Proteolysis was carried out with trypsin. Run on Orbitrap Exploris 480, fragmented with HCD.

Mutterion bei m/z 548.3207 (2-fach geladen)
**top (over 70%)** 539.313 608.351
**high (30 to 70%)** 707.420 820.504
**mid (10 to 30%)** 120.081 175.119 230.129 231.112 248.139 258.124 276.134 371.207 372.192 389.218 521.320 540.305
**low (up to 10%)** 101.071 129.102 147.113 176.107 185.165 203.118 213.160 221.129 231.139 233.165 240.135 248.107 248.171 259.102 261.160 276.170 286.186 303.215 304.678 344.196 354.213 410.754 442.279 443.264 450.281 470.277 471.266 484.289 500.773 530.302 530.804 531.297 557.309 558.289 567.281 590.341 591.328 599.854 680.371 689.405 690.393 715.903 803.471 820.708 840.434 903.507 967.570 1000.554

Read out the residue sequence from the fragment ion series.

A precursor at m/z 548.3207 with charge 2+ means a neutral mass of 1094.627 Da.

The y series is read from the C-terminus and starts from water plus a proton (19.018):
y1 175.119: +156.101 = R
y2 303.215: +128.096 = K
y3 450.281: +147.066 = F
y4 521.320: +71.039 = A
y5 608.351: +87.031 = S
y6 707.420: +99.069 = V
y7 820.504: +113.084 = L/I
y8 967.570: +147.066 = F
Final y -> MH+: 128.06 = Q

b ions, from the N-terminus, starting at a proton (1.007):
b2 276.134: +275.127 = a gap, perhaps F + Q, or K + M(+15.99)
b3 389.218: +113.084 = L/I

The peptide comes out as QFLVSAFKR, calculated mass 1094.624 Da. These steps cannot tell L from I.

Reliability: confident
Interpreted peaks:
a1: 101.071
imm(F): 120.081
y1: 175.119
internal LV-CO: 185.165
internal LV: 213.160
a2: 248.139
b2-H2O: 258.124
y4²⁺: 261.160
b2: 276.134
internal FK: 276.170
y2-NH3: 286.186
y2: 303.215
y5²⁺: 304.678
y6²⁺: 354.213
b3-H2O: 371.207
b3-NH3: 372.192
b3: 389.218
y7²⁺: 410.754
y3: 450.281
b4-H2O: 470.277
y8²⁺: 484.289
y4: 521.320
parent-H2O²⁺: 539.313
b5-H2O: 557.309
b5-NH3: 558.289
y5-H2O: 590.341
y5-NH3: 591.328
y5: 608.351
y6-H2O: 689.405
y6-NH3: 690.393
y6: 707.420
y7-NH3: 803.471
y7: 820.504
b8-H2O: 903.507
y8: 967.570